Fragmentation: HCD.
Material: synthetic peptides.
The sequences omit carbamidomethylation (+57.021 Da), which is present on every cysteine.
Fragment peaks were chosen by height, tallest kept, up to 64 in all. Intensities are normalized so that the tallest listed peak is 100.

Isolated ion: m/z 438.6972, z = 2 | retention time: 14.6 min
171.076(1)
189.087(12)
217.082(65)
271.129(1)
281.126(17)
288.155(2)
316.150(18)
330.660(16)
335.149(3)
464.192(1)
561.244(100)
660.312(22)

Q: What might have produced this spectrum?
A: SEVPECR - 0.98

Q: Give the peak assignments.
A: a(2)+ 189.087, b(2)+ 217.082, y(4)++ 281.126, a(3)+ 288.155, b(3)+ 316.150, y(5)++ 330.660, y(2)+ 335.149, y(3)+ 464.192, y(4)+ 561.244, y(5)+ 660.312